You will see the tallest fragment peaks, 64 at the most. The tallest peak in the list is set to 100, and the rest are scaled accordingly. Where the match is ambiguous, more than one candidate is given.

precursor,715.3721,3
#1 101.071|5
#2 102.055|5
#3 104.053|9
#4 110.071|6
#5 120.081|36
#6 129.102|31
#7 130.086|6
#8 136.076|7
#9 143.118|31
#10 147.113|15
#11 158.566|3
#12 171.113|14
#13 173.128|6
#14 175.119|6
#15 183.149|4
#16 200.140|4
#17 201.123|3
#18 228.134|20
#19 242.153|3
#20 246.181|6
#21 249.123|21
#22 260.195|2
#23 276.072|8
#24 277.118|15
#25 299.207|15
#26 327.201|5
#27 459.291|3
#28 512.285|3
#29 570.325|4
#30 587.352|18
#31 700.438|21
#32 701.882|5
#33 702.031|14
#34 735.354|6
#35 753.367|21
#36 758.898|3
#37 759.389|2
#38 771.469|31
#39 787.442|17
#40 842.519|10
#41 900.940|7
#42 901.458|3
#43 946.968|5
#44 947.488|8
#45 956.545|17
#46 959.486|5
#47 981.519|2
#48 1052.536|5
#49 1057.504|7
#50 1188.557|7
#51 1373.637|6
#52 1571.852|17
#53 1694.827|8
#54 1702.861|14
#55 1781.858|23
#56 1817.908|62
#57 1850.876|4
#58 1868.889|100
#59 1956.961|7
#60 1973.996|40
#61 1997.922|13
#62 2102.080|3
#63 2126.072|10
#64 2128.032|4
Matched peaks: {"y1": 147.113, "y2": 260.195, "y4": 459.291, "y5": 587.352, "y6": 700.438, "y7": 771.469, "y8": 842.519, "y9": 956.545, "y14++": 758.898, "y16": 1702.861, "y17": 1817.908, "y19": 1973.996, "b2": 171.113, "b3": 228.134, "b4": 327.201, "b11": 1057.504, "b12": 1188.557, "b14": 1373.637, "y1-H2O": 129.102, "y1-NH3": 130.086, "y5-NH3": 570.325, "y17-NH3++": 900.940, "y19-NH3": 1956.961, "a2": 143.118, "a3": 200.140, "a4": 299.207, "immonium Q": 101.071, "immonium M": 104.053}
Ranking:
#1 GLGVDSVDKDAMNAAIQQAIK	99%
Mods: none
Formula: C90H154N26O32S
Monoisotopic mass: 2143.0943 Da
Explained intensity: 50%
Cleavages seen: 14 of 20
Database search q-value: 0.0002
Taxon: Homo sapiens
Measured neutral mass: 2143.094 Da
Order not shown by the fragments: G1-L2, S6-V7, D8-A11, Q18-A19

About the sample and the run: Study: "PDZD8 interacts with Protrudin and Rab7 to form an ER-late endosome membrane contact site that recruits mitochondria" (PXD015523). The sample analysed here came from Homo sapiens. The sample: strain: HCT116; material: cells; treatment: DSP crosslinking; extract: immunoprecipitation, on-bead tryptic digest. Proteins were proteolysed with trypsin. The mass spectrometer was Q Exactive Plus. Where isotope peaks gave a fragment's charge, it was converted to its singly charged m/z.